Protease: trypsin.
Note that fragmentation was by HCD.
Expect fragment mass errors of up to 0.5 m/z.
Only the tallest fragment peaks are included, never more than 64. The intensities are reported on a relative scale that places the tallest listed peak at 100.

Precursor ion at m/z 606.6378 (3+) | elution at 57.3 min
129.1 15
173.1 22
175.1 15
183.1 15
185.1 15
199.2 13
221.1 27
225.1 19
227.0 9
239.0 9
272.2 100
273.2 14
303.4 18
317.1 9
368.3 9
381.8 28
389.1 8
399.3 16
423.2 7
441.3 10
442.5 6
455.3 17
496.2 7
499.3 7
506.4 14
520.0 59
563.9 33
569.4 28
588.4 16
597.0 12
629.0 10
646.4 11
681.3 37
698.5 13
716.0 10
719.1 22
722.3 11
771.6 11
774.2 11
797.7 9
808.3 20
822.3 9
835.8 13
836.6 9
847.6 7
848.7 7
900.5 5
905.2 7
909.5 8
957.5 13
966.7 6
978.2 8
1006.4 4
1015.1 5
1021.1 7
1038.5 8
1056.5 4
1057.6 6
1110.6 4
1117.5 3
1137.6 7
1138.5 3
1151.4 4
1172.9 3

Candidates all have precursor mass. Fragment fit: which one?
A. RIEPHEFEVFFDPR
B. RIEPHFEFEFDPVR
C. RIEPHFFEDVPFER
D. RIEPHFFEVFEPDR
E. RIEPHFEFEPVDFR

RIEPHEFEVFFDPR, choice A. b and y ions that find a matching peak: 17 for A, 11 for B, 9 for C, 10 for D and 11 for E.

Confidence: confident
Peak assignments: 129.1 a1; 175.1 y1; 272.2 y2; 317.1 b5²⁺; 381.8 b6²⁺; 399.3 b3; 455.3 y7²⁺ or b7²⁺; 496.2 b4; 520.0 b8²⁺; 569.4 b9²⁺; 681.3 y5; 774.2 b12²⁺; 822.3 b13²⁺ or y13-H2O²⁺; 1038.5 b8; 1056.5 y8; 1137.6 b9; 1138.5 b9 13C